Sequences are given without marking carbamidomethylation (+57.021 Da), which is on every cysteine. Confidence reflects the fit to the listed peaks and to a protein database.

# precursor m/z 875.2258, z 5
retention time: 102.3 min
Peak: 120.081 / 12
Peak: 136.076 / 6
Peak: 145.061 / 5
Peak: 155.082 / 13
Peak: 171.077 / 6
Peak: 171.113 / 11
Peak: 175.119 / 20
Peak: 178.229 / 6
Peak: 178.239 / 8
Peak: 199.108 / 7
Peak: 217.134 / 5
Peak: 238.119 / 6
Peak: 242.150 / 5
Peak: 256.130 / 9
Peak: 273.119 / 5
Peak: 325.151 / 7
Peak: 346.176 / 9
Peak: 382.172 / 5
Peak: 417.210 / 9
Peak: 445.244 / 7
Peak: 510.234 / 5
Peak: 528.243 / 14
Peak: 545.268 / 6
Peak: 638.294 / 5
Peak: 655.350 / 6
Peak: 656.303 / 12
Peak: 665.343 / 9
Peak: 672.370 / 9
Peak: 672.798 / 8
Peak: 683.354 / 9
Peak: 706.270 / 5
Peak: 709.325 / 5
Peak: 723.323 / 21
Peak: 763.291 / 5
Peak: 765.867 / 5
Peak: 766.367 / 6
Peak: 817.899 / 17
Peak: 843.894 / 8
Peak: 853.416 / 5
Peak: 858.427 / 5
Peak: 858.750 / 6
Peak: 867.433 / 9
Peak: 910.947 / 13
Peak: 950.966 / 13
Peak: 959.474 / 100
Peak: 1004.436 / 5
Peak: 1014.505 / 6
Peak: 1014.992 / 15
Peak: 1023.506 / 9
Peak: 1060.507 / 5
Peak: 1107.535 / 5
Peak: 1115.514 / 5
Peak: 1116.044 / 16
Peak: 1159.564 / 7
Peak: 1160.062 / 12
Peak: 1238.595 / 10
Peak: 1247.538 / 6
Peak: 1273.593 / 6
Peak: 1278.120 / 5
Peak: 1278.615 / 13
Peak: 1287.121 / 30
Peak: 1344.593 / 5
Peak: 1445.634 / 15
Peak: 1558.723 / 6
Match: TPFVTHPGYDTGN(deam)GIQLPGTSGQQPSVGQQMIFEEHGFRR
Chance of being right: 90%
Error: +3.6 ppm
Backbone bonds with an ion: 20 of 39
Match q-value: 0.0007
Measured neutral mass: 4371.093 Da
Residues whose order the peaks leave open: T1-P2, T5-H6, P7-D10, T11-G12, N13-G14, G19-T20, G22-Q23, G28-E35, H36-R39
Peak assignments:
Peak: 120.081 / 12 [immonium F]
Peak: 136.076 / 6 [immonium Y]
Peak: 145.061 / 5 [int(SG)]
Peak: 155.082 / 13 [int(PG)]
Peak: 171.077 / 6 [unassigned]
Peak: 171.113 / 11 [a(2)]
Peak: 175.119 / 20 [y(1)]
Peak: 178.229 / 6 [unassigned]
Peak: 178.239 / 8 [unassigned]
Peak: 199.108 / 7 [b(2)]
Peak: 217.134 / 5 [unassigned]
Peak: 238.119 / 6 [int(PGT-H2O)]
Peak: 242.150 / 5 [int(IQ)]
Peak: 256.130 / 9 [int(PGT)]
Peak: 273.119 / 5 [int(SGQ)]
Peak: 325.151 / 7 [unassigned]
Peak: 346.176 / 9 [b(3)]
Peak: 382.172 / 5 [unassigned]
Peak: 417.210 / 9 [unassigned]
Peak: 445.244 / 7 [b(4)]
Peak: 510.234 / 5 [unassigned]
Peak: 528.243 / 14 [int(PGTSGQ)]
Peak: 545.268 / 6 [unassigned]
Peak: 638.294 / 5 [unassigned]
Peak: 655.350 / 6 [y(5)-NH3]
Peak: 656.303 / 12 [unassigned]
Peak: 665.343 / 9 [b(6)-H2O]
Peak: 672.370 / 9 [y(5)]
Peak: 672.798 / 8 [unassigned]
Peak: 683.354 / 9 [b(6)]
Peak: 706.270 / 5 [unassigned]
Peak: 709.325 / 5 [unassigned]
Peak: 723.323 / 21 [b(14)^2]
Peak: 763.291 / 5 [unassigned]
Peak: 765.867 / 5 [unassigned]
Peak: 766.367 / 6 [unassigned]
Peak: 817.899 / 17 [y(13)^2]
Peak: 843.894 / 8 [b(16)^2]
Peak: 853.416 / 5 [unassigned]
Peak: 858.427 / 5 [unassigned]
Peak: 858.750 / 6 [unassigned]
Peak: 867.433 / 9 [y(14)^2]
Peak: 910.947 / 13 [y(15)^2]
Peak: 950.966 / 13 [y(16)-NH3^2]
Peak: 959.474 / 100 [y(16)^2]
Peak: 1004.436 / 5 [unassigned]
Peak: 1014.505 / 6 [y(17)-H2O^2]
Peak: 1014.992 / 15 [y(17)-NH3^2]
Peak: 1023.506 / 9 [y(17)^2]
Peak: 1060.507 / 5 [y(8)-NH3]
Peak: 1107.535 / 5 [y(19)-NH3^2]
Peak: 1115.514 / 5 [b(10)]
Peak: 1116.044 / 16 [y(19)^2]
Peak: 1159.564 / 7 [y(20)^2]
Peak: 1160.062 / 12 [y(20)^2 M+1]
Peak: 1238.595 / 10 [y(22)^2]
Peak: 1247.538 / 6 [unassigned]
Peak: 1273.593 / 6 [b(12)]
Peak: 1278.120 / 5 [y(23)-H2O^2]
Peak: 1278.615 / 13 [y(23)-NH3^2]
Peak: 1287.121 / 30 [y(23)^2]
Peak: 1344.593 / 5 [unassigned]
Peak: 1445.634 / 15 [b(14)]
Peak: 1558.723 / 6 [b(15)]

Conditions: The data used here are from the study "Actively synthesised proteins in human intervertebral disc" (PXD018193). Source organism: Homo sapiens. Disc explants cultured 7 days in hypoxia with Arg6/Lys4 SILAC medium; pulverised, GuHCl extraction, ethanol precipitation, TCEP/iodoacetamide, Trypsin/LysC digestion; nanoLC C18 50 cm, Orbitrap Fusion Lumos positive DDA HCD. The sample: material: nucleus pulposus; treatment: ex vivo explant culture with heavy arginine and lysine in hypoxia (1% oxygen); time: 7 days; medium: arginine- and lysine-free alpha-MEM with 10% dialysed FBS, Arg6 and Lys4. Protein cleavage by trypsin. Fragment spectra were generated by HCD and measured on Orbitrap Fusion Lumos.